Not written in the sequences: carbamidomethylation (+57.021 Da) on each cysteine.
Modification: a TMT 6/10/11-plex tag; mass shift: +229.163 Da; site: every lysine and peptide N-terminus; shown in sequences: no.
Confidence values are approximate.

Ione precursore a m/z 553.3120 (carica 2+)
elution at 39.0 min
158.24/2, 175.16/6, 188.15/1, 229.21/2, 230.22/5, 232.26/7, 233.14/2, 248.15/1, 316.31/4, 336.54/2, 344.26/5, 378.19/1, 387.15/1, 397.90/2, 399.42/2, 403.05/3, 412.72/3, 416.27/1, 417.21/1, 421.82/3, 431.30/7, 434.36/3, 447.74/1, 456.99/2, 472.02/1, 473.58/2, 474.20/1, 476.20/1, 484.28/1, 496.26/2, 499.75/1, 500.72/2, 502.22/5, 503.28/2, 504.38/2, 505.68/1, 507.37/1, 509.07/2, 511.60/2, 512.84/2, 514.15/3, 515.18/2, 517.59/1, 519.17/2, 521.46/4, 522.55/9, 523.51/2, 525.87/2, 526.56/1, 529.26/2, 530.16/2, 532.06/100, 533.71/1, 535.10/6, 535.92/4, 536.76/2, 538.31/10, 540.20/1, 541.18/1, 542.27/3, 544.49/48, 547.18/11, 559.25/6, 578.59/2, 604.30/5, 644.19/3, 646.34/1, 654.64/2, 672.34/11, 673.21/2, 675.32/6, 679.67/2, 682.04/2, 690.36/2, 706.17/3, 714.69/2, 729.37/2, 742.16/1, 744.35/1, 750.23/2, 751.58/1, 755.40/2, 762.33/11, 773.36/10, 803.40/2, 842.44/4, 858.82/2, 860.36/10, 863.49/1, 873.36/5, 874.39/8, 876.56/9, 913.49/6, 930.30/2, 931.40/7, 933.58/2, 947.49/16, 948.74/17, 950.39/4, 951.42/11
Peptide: NSAGLTSAR (prob. 0.99)
Theoretical neutral mass: 1104.6090 Da
Error: +0.4 ppm
Matched intensity: 32%
Bonds covered: 8 of 8
Identified fragments: y1 = 175.16 | b1 = 344.26 | b2 = 431.30 | b3 = 502.22 | b4-NH3 = 542.27 | parent-H2O 2+ = 544.49 | y5 = 547.18 | b4 = 559.25 | y6 = 604.30 | b5 = 672.34 | b5 isotope = 673.21 | y7 = 675.32 | y8 = 762.33 | b6 = 773.36 | b7-H2O = 842.44 | b7 = 860.36 | b8-H2O = 913.49 | b8 = 931.40

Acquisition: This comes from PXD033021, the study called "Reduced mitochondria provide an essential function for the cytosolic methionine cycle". The sample comes from Paratrimastix pyriformis. Digest: trypsin. Fragmentation was carried out by CID, with Orbitrap Fusion as the instrument. Fragment m/z values are accurate only to about 0.5.